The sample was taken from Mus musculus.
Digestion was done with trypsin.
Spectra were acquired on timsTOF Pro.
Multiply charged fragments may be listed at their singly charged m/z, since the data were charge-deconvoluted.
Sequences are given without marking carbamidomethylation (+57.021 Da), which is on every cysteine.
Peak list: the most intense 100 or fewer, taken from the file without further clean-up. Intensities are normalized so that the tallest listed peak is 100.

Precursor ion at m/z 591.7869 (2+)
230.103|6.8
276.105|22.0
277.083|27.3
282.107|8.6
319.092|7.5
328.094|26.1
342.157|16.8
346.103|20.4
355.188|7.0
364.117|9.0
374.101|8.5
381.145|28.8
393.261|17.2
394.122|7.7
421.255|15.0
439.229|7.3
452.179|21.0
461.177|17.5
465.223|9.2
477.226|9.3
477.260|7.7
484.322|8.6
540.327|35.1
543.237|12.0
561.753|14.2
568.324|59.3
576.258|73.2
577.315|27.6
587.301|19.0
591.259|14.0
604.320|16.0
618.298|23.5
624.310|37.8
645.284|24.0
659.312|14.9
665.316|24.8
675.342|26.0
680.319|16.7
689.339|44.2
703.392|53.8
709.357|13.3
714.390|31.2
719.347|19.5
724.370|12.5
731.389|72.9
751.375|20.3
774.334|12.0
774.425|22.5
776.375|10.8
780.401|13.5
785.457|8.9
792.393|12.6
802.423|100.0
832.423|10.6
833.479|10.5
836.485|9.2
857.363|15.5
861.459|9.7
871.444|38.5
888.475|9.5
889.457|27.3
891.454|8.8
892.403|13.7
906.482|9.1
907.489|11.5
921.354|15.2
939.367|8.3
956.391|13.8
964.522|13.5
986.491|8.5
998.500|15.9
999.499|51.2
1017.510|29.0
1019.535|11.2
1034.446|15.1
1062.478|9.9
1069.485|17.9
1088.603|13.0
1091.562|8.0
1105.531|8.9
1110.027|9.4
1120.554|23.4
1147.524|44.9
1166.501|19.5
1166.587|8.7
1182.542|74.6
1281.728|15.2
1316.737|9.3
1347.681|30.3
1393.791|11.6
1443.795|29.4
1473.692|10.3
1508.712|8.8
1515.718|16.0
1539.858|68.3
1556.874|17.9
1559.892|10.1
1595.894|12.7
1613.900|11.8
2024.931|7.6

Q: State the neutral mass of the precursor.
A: It comes to 1181.559 Da, via (m/z − 1.00728) × 2.

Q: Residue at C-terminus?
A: Methionine, written M.

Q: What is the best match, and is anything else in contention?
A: IIGHFYASQM(ox)
Confidence in the match: 99%

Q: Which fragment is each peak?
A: 802.423 is b7, 731.389 is b6, 568.324 is b5, 703.392 is a6, 999.499 is b9-18, 871.444 is b8-18, 540.327 is a5, 1017.510 is b9, 381.145 is y3, 277.083 is y2-17, 889.457 is b8, 774.425 is a7, 452.179 is y4, 1069.485 is y9, 393.261 is a4, 342.157 is internal-GHF, 421.255 is b4, 956.391 is y8, 861.459 is a8, 364.117 is y3-17, 939.367 is y8-17

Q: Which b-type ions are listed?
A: b4, b5, b6, b7, b8 and b9.